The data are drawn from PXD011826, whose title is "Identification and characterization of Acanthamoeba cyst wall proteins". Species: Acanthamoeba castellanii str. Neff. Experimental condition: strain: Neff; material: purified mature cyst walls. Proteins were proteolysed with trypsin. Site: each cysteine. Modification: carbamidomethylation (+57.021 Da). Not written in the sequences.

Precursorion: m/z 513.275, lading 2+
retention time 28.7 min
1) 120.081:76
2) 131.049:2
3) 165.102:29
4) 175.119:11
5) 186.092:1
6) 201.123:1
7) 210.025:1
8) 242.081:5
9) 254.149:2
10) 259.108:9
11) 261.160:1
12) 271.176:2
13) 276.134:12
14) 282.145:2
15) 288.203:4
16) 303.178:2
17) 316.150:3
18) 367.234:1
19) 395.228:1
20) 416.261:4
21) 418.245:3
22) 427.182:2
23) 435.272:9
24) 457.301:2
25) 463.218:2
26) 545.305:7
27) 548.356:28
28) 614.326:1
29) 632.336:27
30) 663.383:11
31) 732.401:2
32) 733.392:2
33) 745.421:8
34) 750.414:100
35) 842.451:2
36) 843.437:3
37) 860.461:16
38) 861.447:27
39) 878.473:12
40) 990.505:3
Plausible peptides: {"FQSDLFLR": "99%"}
Formula: C48H72N12O13; Intensity explained: 75%; Bonds covered: 7 of 7; Protein: Ribosomal protein L32, putative (ACA1_334790, L8GXK0); Protein's organism: Acanthamoeba castellanii
Annotation: y1+ at 175.119, y2+ at 288.203, y3+ at 435.272, y4+ at 548.356, y5+ at 663.383, y6+ at 750.414, y7+ at 878.473, b2+ at 276.134, y2-NH3+ at 271.176, y3-NH3+ at 418.245, y6-H2O+ at 732.401, y6-NH3+ at 733.392, y7-H2O+ at 860.461, y7-NH3+ at 861.447, b2-NH3+ at 259.108, internal-LF at 261.160, internal-SDL at 316.150, internal-SDLF at 463.218, F immonium at 120.081